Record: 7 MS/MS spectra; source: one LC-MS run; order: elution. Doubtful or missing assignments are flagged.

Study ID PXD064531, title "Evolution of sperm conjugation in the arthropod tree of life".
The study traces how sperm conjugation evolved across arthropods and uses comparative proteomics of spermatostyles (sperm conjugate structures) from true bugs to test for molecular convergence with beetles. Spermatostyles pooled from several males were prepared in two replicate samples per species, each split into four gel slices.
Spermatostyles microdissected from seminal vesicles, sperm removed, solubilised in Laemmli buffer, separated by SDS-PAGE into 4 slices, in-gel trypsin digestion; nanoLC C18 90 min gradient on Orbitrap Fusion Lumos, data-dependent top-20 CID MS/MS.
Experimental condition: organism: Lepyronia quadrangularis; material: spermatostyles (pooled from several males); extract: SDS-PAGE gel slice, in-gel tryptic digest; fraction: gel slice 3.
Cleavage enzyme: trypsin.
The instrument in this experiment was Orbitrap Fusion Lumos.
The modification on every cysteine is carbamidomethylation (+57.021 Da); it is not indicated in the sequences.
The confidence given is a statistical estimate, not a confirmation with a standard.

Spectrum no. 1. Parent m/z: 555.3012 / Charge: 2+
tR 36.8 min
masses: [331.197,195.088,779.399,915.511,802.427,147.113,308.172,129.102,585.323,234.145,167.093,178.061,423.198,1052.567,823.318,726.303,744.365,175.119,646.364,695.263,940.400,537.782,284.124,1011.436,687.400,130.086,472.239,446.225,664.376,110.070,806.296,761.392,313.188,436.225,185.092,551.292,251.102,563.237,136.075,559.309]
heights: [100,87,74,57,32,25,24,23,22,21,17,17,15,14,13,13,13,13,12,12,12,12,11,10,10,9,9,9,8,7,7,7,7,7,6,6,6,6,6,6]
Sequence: GHLDKLDP[Oxidation]AK
Certainty: more likely than not
Other candidates: none close
Ion assignments: [(110.070, "H immonium"), (129.102, "y1-18"), (130.086, "y1-17"), (147.113, "y1"), (167.093, "a2"), (185.092, "internal-P[Oxidation]A"), (195.088, "b2"), (308.172, "b3"), (313.188, "y3-18"), (331.197, "y3"), (423.198, "b4"), (446.225, "y4"), (472.239, "internal-DKLD"), (551.292, "b5"), (559.309, "y5"), (646.364, "b6-18"), (664.376, "b6"), (687.400, "y6"), (761.392, "b7-18"), (779.399, "b7"), (802.427, "y7"), (915.511, "y8"), (1052.567, "y9")]

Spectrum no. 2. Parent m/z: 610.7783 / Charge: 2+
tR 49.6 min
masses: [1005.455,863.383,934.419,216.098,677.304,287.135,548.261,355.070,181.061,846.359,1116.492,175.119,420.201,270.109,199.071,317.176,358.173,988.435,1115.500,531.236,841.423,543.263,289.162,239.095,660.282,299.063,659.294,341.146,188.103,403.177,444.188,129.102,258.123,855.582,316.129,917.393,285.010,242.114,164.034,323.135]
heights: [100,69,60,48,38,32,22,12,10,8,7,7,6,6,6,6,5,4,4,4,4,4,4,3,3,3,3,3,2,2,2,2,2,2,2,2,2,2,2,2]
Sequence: unknown

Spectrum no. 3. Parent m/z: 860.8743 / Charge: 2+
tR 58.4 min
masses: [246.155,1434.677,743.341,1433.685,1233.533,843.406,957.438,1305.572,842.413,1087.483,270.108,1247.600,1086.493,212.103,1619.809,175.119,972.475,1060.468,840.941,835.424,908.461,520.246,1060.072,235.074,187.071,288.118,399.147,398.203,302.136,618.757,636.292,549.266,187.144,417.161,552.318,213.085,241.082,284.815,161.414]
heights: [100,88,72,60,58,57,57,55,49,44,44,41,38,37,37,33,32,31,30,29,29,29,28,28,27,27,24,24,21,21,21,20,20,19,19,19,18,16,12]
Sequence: unassigned

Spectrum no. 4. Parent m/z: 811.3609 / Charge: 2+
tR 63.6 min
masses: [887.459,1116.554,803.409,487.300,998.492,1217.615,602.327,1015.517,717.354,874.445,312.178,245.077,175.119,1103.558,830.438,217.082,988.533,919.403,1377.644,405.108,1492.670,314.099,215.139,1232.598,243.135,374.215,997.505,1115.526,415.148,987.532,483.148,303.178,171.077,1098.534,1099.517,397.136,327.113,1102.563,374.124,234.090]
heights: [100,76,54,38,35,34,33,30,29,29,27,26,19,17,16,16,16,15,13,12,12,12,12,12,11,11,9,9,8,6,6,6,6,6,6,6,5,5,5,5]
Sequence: DECTTQGLDDLAQR
Certainty: almost certain
Other candidates: none close
Elemental formula: C63H104N20O28S; Matched intensity: 54%; Cleavages seen: 11 of 13
Ion assignments: [(175.119, "y1"), (217.082, "a2"), (245.077, "b2"), (303.178, "y2"), (374.215, "y3"), (405.108, "b3"), (487.300, "y4"), (602.327, "y5"), (717.354, "y6"), (830.438, "y7"), (887.459, "y8"), (997.505, "y9-18"), (998.492, "y9-17"), (1015.517, "y9"), (1217.615, "y11"), (1377.644, "y12")]

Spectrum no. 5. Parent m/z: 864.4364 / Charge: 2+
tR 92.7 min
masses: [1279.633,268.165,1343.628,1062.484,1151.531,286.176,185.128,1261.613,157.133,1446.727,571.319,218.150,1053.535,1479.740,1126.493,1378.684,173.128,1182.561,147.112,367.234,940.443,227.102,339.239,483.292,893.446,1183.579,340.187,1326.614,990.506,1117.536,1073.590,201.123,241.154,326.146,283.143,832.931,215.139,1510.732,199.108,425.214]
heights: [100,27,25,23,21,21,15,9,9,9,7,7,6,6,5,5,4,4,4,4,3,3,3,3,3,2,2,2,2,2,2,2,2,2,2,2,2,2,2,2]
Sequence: ALTVPELVQQM[Oxidation]FDAK and a sodium ion in place of a proton (+21.982 Da), position not fixed by the fragments
Certainty: about even
Other candidates: none close
Ion assignments: [(147.112, "y1"), (157.133, "a2"), (185.128, "b2"), (201.123, "y2-17"), (218.150, "y2"), (268.165, "b3-18"), (286.176, "b3"), (340.187, "internal-PEL"), (367.234, "b4-18"), (940.443, "y8-64"), (1053.535, "y9-64"), (1117.536, "y9"), (1279.633, "y11-64"), (1343.628, "y11"), (1446.727, "b13-64"), (1479.740, "y13-64"), (1510.732, "b13")]

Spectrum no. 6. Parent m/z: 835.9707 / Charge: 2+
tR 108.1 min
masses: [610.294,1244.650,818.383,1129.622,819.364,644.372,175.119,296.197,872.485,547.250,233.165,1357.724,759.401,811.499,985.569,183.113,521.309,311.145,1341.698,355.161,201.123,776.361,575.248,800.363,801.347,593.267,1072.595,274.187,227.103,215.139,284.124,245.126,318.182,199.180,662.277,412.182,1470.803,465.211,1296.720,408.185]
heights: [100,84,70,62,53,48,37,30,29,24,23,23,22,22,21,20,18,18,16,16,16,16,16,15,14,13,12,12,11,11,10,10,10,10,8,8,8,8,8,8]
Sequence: none found

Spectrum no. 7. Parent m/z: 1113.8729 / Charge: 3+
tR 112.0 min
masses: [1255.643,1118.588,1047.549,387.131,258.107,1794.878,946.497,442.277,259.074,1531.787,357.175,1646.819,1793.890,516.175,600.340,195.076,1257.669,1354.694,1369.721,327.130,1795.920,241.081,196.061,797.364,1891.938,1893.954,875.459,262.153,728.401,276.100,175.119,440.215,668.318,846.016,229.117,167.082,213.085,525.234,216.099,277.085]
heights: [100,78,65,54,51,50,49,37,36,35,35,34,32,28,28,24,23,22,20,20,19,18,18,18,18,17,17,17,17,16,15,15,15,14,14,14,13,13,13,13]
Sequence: EM[Oxidation]QEVETNLQEVVFDYLHATAFQGTPLGR isolated at M+1
Certainty: highly likely
Other candidates: none close
Elemental formula: C147H224N38O49S; Matched intensity: 70%; Cleavages seen: 13 of 28
Ion assignments: [(175.119, "y1"), (213.085, "b2-64"), (216.099, "internal-TN"), (229.117, "internal-EV"), (258.107, "internal-QE"), (259.074, "b2-18"), (276.100, "internal-M[Oxidation]Q"), (277.085, "b2"), (357.175, "internal-QEV"), (387.131, "b3-18"), (442.277, "y4"), (516.175, "b4-18"), (525.234, "internal-VFDY"), (600.340, "y6"), (728.401, "y7"), (875.459, "y8"), (946.497, "y9"), (1047.549, "y10"), (1118.588, "y11"), (1255.643, "y12"), (1531.787, "y14"), (1646.819, "y15"), (1793.890, "y16")]